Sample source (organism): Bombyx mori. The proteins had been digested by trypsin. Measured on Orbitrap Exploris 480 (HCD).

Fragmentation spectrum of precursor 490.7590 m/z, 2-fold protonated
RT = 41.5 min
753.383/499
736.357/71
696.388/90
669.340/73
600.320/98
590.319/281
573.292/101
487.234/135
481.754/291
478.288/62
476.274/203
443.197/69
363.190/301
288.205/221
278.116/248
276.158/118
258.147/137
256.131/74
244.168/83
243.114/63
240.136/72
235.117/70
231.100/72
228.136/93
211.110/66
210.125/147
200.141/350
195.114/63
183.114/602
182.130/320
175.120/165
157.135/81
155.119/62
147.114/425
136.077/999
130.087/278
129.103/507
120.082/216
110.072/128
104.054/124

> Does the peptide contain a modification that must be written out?
No, there is none to report.

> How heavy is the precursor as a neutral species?
979.503 Da, calculated as (m/z − 1.00728) × 2.

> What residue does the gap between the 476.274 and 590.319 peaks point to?
The residue mass of asparagine (N) is 114.043, which matches the gap of 114.045.

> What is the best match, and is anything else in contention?
QVYNLSEK - high, 99%

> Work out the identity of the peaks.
{"imm. Y": 136.08, "y1-H2O": 129.10, "y6": 753.38, "y1": 147.11, "a2": 200.14, "y3": 363.19, "p-H2O++": 481.75, "y5": 590.32, "y1-NH3": 130.09, "YN internal": 278.12, "y4": 476.27, "b2-H2O": 210.13, "y2-H2O": 258.15, "b4-H2O": 487.23, "y2": 276.16, "y5-NH3": 573.29, "b5-H2O": 600.32, "b2": 228.14, "y6-NH3": 736.36, "b2-NH3": 211.11}